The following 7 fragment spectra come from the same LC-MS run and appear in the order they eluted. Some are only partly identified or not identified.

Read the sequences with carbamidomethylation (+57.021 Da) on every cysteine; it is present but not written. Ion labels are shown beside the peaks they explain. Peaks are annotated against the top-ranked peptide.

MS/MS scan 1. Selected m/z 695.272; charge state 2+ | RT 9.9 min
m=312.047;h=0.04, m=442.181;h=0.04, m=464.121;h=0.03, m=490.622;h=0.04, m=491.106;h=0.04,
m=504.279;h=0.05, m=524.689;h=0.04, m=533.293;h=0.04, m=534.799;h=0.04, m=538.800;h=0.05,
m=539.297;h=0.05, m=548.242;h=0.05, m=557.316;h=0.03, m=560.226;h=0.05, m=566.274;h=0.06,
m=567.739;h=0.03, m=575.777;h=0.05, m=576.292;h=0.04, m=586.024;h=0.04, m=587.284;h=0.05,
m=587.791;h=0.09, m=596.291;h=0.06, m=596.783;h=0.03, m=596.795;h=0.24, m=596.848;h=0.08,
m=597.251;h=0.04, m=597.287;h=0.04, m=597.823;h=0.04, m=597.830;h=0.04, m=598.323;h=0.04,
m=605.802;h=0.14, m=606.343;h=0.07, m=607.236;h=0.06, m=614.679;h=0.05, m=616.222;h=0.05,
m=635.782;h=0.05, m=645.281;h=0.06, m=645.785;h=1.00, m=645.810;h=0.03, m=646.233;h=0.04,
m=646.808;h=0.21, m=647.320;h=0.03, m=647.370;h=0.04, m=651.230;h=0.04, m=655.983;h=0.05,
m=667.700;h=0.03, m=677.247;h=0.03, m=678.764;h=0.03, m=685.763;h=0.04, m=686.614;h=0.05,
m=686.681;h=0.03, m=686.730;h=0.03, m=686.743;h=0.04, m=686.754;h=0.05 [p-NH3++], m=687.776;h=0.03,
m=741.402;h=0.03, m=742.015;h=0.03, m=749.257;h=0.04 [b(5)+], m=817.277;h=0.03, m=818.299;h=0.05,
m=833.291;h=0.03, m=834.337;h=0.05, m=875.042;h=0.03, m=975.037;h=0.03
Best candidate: EYNVY(ph)QHDEL, toss-up; alternatively EY(ph)NVYQHDEL, long shot
The fragments leave the site open.

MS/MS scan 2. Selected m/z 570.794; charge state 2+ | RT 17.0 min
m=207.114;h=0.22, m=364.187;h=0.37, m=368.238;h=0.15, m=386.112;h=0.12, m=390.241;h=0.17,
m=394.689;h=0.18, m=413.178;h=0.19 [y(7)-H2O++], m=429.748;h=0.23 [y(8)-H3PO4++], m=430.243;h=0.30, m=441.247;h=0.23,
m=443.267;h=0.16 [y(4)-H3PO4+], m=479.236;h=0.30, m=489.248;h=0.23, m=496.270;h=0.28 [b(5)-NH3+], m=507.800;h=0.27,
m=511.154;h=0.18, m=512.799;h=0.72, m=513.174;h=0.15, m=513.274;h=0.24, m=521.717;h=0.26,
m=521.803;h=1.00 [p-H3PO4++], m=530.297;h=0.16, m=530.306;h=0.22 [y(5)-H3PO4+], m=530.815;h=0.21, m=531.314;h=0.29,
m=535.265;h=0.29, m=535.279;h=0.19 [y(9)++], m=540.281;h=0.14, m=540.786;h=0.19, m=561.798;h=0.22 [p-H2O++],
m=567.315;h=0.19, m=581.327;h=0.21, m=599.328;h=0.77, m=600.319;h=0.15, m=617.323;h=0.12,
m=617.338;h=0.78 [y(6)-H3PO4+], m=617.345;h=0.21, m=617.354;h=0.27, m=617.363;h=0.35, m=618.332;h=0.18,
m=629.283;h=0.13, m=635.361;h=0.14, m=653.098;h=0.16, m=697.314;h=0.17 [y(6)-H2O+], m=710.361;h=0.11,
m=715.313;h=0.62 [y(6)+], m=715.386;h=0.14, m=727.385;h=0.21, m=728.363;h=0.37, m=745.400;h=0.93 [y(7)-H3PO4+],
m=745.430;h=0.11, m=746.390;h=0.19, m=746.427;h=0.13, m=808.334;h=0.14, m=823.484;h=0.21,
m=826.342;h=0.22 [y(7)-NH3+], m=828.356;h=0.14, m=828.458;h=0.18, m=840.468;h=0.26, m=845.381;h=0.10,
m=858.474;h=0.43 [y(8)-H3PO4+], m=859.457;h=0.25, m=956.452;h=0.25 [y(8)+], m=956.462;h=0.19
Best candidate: ALLQSSAS(ph)RK, likely; alternatively ALLQSS(ph)ASRK, long shot
The fragments leave the site open.
Organism: Homo sapiens

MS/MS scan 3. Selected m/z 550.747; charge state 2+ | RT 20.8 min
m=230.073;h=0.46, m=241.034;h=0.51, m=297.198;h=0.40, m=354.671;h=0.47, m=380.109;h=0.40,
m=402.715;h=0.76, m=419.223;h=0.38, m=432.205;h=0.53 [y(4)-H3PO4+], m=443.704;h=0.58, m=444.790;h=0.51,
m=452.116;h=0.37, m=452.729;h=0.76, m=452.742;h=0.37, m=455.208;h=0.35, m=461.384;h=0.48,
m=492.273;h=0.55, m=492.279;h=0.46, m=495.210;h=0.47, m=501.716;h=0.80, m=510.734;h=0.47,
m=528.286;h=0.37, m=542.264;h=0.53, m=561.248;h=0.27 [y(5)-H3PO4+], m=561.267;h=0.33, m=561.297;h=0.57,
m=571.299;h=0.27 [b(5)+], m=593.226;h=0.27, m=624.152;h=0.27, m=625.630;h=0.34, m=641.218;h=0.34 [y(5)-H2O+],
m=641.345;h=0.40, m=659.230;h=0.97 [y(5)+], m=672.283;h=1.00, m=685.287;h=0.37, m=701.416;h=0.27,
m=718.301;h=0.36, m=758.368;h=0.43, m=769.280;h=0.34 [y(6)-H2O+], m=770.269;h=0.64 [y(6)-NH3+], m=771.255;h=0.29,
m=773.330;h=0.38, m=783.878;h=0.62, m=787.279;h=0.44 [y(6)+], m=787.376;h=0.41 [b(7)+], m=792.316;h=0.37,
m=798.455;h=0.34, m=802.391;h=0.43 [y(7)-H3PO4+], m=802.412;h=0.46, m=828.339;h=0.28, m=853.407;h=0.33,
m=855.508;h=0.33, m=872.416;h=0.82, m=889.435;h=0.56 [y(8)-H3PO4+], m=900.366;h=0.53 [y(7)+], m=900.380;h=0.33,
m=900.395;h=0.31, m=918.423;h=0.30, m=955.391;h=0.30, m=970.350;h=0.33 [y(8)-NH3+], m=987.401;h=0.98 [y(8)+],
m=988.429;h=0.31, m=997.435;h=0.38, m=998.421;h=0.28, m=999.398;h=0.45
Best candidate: LSLQESES(ph)K, very likely; alternatively LSLQES(ph)ESK, long shot
The fragments leave the site open.
Organism: Homo sapiens

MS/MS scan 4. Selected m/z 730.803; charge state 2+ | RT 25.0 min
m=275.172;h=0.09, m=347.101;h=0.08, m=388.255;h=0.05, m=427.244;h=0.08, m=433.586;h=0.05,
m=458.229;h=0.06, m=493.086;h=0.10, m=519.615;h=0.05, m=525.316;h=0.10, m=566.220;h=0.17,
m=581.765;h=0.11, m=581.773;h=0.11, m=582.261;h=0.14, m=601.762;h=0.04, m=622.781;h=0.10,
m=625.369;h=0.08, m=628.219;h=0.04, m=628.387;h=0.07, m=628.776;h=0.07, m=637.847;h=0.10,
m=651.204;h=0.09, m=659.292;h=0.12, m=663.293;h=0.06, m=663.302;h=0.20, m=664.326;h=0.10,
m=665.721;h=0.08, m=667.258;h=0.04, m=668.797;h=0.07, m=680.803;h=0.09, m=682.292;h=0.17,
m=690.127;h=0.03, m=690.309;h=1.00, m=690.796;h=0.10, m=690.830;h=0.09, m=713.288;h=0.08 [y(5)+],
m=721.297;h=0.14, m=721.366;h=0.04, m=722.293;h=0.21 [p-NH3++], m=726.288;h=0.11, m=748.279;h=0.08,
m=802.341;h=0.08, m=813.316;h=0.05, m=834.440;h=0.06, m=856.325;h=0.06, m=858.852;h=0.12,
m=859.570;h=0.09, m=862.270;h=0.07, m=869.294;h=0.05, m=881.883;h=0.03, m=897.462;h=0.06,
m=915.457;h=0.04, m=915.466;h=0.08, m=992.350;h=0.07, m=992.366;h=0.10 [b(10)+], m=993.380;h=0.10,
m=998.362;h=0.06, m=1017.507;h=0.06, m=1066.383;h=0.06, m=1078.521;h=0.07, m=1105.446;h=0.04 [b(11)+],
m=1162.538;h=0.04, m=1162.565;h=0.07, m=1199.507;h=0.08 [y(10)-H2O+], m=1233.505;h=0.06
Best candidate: EGGSKSDSEDIT(ph)R, long shot; alternatively EGGSKS(ph)DSEDITR, long shot; alternatively EGGS(ph)KSDSEDITR, long shot; alternatively EGGSKSDS(ph)EDITR, long shot
The fragments leave the site open.
Organism: Homo sapiens

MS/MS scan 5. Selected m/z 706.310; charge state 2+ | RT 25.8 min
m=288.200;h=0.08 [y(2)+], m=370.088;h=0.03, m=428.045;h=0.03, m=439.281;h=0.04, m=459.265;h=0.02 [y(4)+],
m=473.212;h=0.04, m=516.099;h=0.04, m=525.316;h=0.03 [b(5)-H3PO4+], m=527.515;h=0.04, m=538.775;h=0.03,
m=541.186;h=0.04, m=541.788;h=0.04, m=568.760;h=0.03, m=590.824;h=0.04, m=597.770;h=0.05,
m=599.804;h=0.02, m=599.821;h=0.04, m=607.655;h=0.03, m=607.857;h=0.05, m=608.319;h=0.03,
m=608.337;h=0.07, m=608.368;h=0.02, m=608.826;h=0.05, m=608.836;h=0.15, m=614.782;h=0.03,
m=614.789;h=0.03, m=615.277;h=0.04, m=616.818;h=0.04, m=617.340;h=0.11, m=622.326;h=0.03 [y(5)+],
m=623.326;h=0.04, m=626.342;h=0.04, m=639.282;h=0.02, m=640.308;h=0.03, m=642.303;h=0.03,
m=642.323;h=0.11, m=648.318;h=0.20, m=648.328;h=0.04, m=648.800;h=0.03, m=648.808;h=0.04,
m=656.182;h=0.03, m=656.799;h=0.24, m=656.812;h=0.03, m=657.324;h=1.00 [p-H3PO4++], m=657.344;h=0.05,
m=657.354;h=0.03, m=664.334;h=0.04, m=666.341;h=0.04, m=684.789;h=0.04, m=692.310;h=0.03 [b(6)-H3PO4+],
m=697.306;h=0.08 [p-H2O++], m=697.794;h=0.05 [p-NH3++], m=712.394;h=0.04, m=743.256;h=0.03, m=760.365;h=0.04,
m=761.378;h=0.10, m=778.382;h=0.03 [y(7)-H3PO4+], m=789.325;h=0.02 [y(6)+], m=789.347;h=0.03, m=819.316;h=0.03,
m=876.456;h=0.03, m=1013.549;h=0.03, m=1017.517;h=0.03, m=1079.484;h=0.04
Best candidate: LRS(ph)VSS(ph)YGNIR, likely; alternatively LRSVS(ph)S(ph)YGNIR, long shot
The fragments leave the site open.
Organism: Homo sapiens

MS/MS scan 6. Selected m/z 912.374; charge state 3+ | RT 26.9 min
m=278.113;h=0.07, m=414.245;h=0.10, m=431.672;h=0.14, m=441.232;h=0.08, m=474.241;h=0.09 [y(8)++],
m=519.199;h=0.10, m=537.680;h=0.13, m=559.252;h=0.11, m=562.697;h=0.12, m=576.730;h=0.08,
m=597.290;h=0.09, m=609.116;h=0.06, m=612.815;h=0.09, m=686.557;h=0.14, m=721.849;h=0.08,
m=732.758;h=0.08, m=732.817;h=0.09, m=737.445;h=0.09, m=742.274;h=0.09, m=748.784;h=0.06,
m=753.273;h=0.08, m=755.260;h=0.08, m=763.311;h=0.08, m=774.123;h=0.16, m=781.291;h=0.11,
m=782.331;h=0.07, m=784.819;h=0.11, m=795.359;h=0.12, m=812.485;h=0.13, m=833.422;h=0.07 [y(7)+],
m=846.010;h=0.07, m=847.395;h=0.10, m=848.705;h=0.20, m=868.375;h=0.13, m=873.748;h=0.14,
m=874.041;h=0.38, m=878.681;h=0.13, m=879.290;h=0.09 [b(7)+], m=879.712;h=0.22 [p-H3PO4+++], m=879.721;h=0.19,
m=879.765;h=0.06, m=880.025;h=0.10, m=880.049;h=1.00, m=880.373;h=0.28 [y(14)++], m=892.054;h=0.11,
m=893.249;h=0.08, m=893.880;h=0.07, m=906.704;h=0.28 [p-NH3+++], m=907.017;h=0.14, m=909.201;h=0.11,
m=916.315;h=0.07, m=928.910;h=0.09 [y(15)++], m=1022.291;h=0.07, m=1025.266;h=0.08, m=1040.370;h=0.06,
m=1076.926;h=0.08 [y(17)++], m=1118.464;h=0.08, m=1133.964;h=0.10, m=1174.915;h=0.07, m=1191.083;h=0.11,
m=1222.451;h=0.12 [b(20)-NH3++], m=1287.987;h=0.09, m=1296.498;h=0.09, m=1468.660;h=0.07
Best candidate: KLS(ph)SSS(ph)EPYEEDEFNDDQSIKK, long shot; alternatively KLSSS(ph)S(ph)EPYEEDEFNDDQSIKK, long shot; alternatively KLSS(ph)SS(ph)EPYEEDEFNDDQSIKK, long shot
The fragments leave the site open.

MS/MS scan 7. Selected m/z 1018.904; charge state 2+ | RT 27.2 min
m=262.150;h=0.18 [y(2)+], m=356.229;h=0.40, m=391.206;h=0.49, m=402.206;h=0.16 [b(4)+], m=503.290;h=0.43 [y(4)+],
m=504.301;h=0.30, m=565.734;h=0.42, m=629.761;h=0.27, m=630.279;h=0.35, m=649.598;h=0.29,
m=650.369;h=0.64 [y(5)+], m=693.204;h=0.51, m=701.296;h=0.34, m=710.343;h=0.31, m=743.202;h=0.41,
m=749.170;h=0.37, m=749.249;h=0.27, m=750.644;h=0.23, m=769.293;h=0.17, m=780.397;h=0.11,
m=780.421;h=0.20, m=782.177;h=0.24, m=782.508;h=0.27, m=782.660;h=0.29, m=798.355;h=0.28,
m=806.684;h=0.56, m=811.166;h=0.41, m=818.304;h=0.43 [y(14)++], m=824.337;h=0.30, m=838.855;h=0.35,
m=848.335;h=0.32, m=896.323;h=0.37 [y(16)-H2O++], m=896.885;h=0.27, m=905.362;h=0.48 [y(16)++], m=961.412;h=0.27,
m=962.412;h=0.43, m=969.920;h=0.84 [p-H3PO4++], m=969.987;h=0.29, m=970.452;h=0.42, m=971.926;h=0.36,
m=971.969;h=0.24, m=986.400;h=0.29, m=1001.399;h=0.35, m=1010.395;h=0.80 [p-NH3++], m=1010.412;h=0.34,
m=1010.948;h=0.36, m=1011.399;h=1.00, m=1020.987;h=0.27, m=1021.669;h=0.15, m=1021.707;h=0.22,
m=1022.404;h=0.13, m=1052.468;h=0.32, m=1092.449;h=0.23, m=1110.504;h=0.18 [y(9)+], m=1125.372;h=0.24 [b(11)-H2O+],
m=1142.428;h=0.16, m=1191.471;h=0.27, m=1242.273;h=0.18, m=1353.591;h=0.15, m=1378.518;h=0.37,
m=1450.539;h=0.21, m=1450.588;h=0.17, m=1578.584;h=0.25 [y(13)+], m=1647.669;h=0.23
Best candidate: INSSGES(ph)GDESDEFLQSR, toss-up; alternatively INSS(ph)GESGDESDEFLQSR, long shot; alternatively INS(ph)SGESGDESDEFLQSR, long shot
The fragments leave the site open.
Organism: Homo sapiens

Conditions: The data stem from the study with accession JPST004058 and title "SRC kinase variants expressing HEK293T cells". Taxon: Homo sapiens. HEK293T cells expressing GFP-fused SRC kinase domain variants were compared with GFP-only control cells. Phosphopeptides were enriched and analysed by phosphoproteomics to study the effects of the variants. Digestion protease: trypsin.